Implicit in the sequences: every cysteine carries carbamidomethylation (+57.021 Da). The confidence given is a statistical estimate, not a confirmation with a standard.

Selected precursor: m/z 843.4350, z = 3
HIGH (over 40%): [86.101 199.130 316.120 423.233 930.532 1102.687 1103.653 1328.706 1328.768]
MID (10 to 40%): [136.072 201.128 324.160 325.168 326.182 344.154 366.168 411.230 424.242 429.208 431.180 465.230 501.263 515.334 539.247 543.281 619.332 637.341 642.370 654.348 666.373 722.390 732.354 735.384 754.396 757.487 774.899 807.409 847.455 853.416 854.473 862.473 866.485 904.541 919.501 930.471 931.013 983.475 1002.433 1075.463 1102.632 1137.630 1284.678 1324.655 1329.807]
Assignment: (ac)-ASDLDFSPPEVPEPTFLENLLR
Confidence: good
Elemental formula: C115H174N26O38; Theoretical neutral mass: 2527.2482 Da; Explained intensity: 16%; Bonds covered: 7 of 21; Source protein: Protein MANBAL (MANBAL, Q9NQG1); Residues: 2-23; Taxon: Homo sapiens
Peak labels:
b3: 316.120
b4: 429.208
y4: 515.334
y7: 904.541
y16²⁺: 919.501
y9: 1102.632
y11: 1328.706

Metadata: The biological material was derived from Homo sapiens. Digest: trypsin. The experiment used TripleTOF 5600 as its mass spectrometer.